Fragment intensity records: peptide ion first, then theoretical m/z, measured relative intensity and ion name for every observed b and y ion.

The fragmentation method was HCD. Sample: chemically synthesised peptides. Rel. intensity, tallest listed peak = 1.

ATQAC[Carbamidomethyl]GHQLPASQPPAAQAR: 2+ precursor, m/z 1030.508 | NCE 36
[173.0921, 0.04] b2
[175.1190, 0.08] y1
[301.1506, 0.07] b3
[445.2518, 0.05] y4
[589.2399, 0.05] b6
[613.3416, 0.10] y6
[710.3944, 0.52] y7
[726.2988, 0.19] b7
[838.4530, 0.05] y8
[854.3574, 0.30] b8
[925.4850, 0.08] y9
[967.4414, 0.17] b9
[996.5221, 0.06] y10
[1093.5748, 1.00] y11
[1206.6589, 0.34] y12
[1334.7175, 0.11] y13
[1528.7979, 0.07] y15

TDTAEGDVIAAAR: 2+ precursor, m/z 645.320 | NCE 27
[175.1190, 0.33] y1
[217.0819, 0.35] b2
[246.1561, 0.19] y2
[317.1932, 0.13] y3
[318.1296, 0.25] b3
[388.2303, 0.43] y4
[389.1667, 0.11] b4
[486.7591, 0.12] y10++
[501.3144, 0.45] y5
[518.2093, 0.17] b5
[600.3828, 0.17] y6
[772.4312, 0.99] y8
[901.4738, 1.00] y9
[972.5109, 0.46] y10
[1073.5586, 0.20] y11

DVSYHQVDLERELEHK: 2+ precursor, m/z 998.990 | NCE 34
[147.1128, 0.82] y1
[215.1026, 0.50] b2
[284.1717, 0.95] y2
[302.1347, 0.52] b3
[602.2569, 0.78] b5
[730.3155, 1.00] b6
[766.8944, 0.82] y12++
[829.3839, 0.44] b7
[857.4076, 0.47] b14++
[925.9370, 0.78] b15++
[1053.5687, 0.77] y8
[1168.5957, 0.69] y9
[1267.6641, 0.69] y10
[1395.7227, 0.55] y11

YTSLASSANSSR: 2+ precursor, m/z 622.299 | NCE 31
[175.1190, 0.03] y1
[262.1510, 0.02] y2
[265.1183, 0.25] b2
[349.1830, 0.03] y3
[352.1503, 0.08] b3
[390.1858, 0.01] y8++
[446.7278, 0.01] y9++
[463.2259, 0.06] y4
[465.2344, 0.02] b4
[534.2631, 0.14] y5
[536.2715, 0.03] b5
[540.7676, 0.01] y11++
[621.2951, 0.28] y6
[708.3271, 0.90] y7
[779.3642, 1.00] y8
[892.4483, 0.24] y9
[979.4803, 0.75] y10
[1080.5280, 0.10] y11

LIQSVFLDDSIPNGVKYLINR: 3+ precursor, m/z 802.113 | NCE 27
[175.1190, 0.03] y1
[227.1754, 0.18] b2
[289.1619, 0.03] y2
[355.2340, 0.16] b3
[402.2459, 0.02] y3
[442.2660, 0.08] b4
[515.3300, 0.02] y4
[541.3344, 0.06] b5
[587.3406, 0.33] y10++
[643.8826, 0.03] y11++
[678.3933, 0.04] y5
[687.3986, 0.07] y12++
[688.4028, 0.04] b6
[744.9121, 0.10] y13++
[802.4255, 0.82] y14++
[806.4883, 0.09] y6
[858.9676, 0.39] y15++
[932.5018, 1.00] y16++
[982.0360, 0.15] y17++
[1025.5520, 0.35] y18++
[1089.5813, 0.29] y19++
[1173.6738, 0.37] y10
[1286.7579, 0.02] y11

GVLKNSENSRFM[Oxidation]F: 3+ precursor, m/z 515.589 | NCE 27
[157.0972, 0.33] b2
[166.0863, 0.30] y1
[270.1812, 0.06] b3
[313.1216, 0.06] y2
[364.7005, 0.03] b7++
[398.2762, 0.02] b4
[409.1867, 0.03] y6++
[421.7220, 0.01] b8++
[460.1901, 0.04] y3
[465.2380, 0.03] b9++
[512.3191, 0.03] b5
[543.2885, 0.15] b10++
[574.2455, 0.01] y9++
[599.3511, 0.09] b6
[616.2912, 0.08] y4
[616.8228, 0.18] b11++
[638.2930, 0.25] y10++
[690.3405, 0.39] b12++
[694.8350, 1.00] y11++
[703.3232, 0.22] y5
[728.3937, 0.10] b7
[817.3661, 0.46] y6
[842.4366, 0.02] b8
[929.4687, 0.01] b9
[946.4088, 0.01] y7
[1033.4408, 0.03] y8
[1147.4836, 0.09] y9

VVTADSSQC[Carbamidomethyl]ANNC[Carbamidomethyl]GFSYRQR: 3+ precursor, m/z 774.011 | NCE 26
[175.1190, 0.04] y1
[199.1441, 0.29] b2
[300.1918, 0.08] b3
[651.2938, 0.04] y10++
[686.8124, 0.06] y11++
[766.8277, 0.13] y12++
[830.8570, 0.12] y13++
[874.3730, 0.12] y14++
[917.8890, 0.28] y15++
[975.4025, 0.37] y16++
[1010.9211, 0.29] y17++
[1061.4449, 1.00] y18++
[1110.9791, 0.05] y19++

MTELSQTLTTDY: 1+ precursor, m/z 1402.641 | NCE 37
[182.0812, 0.07] y1
[233.0954, 0.63] b2
[297.1081, 0.18] y2
[362.1380, 1.00] b3
[398.1558, 0.06] y3
[475.2221, 0.26] b4
[562.2542, 0.11] b5
[791.3604, 0.08] b7

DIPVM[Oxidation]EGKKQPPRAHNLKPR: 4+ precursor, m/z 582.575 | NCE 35
[175.1190, 0.14] y1
[229.1183, 0.15] b2
[272.1717, 0.08] y2
[314.2005, 0.02] y5++
[326.1711, 0.01] b3
[395.9036, 0.03] y10+++
[481.2881, 0.02] y12+++
[513.3508, 0.02] y4
[523.9865, 0.01] y13+++
[542.9936, 0.10] y14+++
[544.8254, 0.07] y9++
[567.6349, 0.01] b15+++
[586.0078, 0.08] y15+++
[593.3518, 0.71] y10++
[627.3937, 0.01] y5
[635.0196, 0.60] y16+++
[657.3811, 0.23] y11++
[668.0424, 0.32] y17+++
[700.3934, 1.00] y18+++
[721.4286, 0.20] y12++
[785.4761, 0.04] y13++
[813.9868, 0.19] y14++
[835.4897, 0.02] y7
[878.5081, 0.14] y15++
[952.0258, 0.06] y16++
[1001.5600, 0.02] y17++

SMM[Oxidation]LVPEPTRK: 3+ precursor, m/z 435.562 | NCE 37
[147.1128, 0.12] y1
[219.0798, 0.09] b2
[251.1608, 0.10] y4++
[303.2139, 0.06] y2
[364.2085, 0.10] y6++
[366.1152, 0.31] b3
[404.2616, 0.13] y3
[479.1992, 0.12] b4
[501.3144, 1.00] y4
[578.2676, 0.04] b5
[630.3569, 0.09] y5
[727.4097, 0.64] y6
[826.4781, 0.07] y7
[939.5622, 0.01] y8

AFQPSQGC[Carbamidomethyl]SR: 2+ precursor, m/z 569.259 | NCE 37
[175.1190, 0.04] y1
[219.1128, 0.11] b2
[262.1510, 0.03] y2
[304.1345, 0.01] y5++
[347.1714, 0.02] b3
[396.1769, 0.05] y7++
[422.1816, 0.02] y3
[479.2031, 0.12] y4
[607.2617, 0.06] y5
[694.2937, 0.15] y6
[791.3464, 1.00] y7
[919.4050, 0.06] y8

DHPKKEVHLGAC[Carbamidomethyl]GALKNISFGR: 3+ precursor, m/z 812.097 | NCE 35
[175.1190, 0.17] y1
[232.1404, 0.04] y2
[253.0931, 1.00] b2
[350.1459, 0.02] b3
[379.2088, 0.03] y3
[411.2350, 0.02] y7++
[466.2408, 0.09] y4
[486.2565, 0.03] b8++
[531.8063, 0.02] y10++
[542.7985, 0.02] b9++
[579.3250, 0.05] y5
[606.8278, 0.03] b11++
[611.8217, 0.02] y11++
[647.3403, 0.04] y12++
[675.8510, 0.09] y13++
[693.3679, 0.20] y6
[732.3930, 0.09] y14++
[750.8724, 0.02] b14++
[800.9225, 0.12] y15++
[807.4145, 0.02] b15++
[821.4628, 0.15] y7
[850.4567, 0.06] y16++
[914.9780, 0.08] y17++
[934.5469, 0.10] y8
[971.5057, 0.02] b8
[979.0255, 0.11] y18++
[1005.5840, 0.05] y9
[1043.0729, 0.06] y19++
[1062.6055, 0.09] y10
[1091.5994, 0.28] y20++
[1222.6361, 0.07] y11
[1293.6732, 0.02] y12
[1350.6947, 0.13] y13
[1463.7787, 0.04] y14